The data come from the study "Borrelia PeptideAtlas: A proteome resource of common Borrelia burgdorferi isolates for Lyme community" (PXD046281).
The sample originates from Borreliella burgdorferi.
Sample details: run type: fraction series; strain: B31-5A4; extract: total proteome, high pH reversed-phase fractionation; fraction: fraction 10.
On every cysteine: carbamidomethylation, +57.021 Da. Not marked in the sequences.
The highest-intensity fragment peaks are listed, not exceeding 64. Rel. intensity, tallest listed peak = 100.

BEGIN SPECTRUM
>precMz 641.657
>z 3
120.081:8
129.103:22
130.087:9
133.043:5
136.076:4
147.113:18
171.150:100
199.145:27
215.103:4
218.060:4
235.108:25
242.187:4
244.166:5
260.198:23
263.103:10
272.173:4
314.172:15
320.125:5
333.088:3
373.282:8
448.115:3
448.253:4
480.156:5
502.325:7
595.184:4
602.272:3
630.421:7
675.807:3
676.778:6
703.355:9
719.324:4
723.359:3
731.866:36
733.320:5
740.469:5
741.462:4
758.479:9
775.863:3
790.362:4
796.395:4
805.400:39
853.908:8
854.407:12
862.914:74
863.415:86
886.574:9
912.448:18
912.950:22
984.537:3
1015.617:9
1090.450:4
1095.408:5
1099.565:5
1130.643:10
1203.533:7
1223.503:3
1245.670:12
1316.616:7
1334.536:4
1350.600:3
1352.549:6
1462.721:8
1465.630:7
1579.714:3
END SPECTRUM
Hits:
#1 VVDFGCDDEKQKEILK - 99%
Modifications: only the fixed ones
Precursor neutral mass: 1921.949 Da
Order not fixed by the main ion series: none
Peak assignments: 120.081 = imm. F | 129.103 = y1-H2O+ | 130.087 = y1-NH3+ | 133.043 = imm. C(cam) | 147.113 = y1+ | 171.150 = a2+ | 199.145 = b2+ | 215.103 = VD internal | 218.060 = GC internal | 235.108 = DF-CO internal | 242.187 = y2-H2O+ | 260.198 = y2+ | 263.103 = DF internal | 314.172 = b3+ | 320.125 = DFG internal | 333.088 = GCD internal | 373.282 = y3+ | 448.115 = GCDD internal | 480.156 = DFGC internal | 502.325 = y4+ | 630.421 = y5+ | 703.355 = y11++ | 723.359 = y12-NH3++ | 731.866 = y12++ | 740.469 = y6-H2O+ | 741.462 = y6-H2O+ M+1 | 758.479 = y6+ | 796.395 = y13-H2O++ | 805.400 = y13++ | 853.908 = y14-H2O++ | 854.407 = y14-NH3++ | 862.914 = y14++ | 863.415 = y14++ M+1 | 886.574 = y7+ | 912.448 = y15++ | 912.950 = y15++ M+1 | 1015.617 = y8+ | 1130.643 = y9+ | 1245.670 = y10+ | 1462.721 = y12+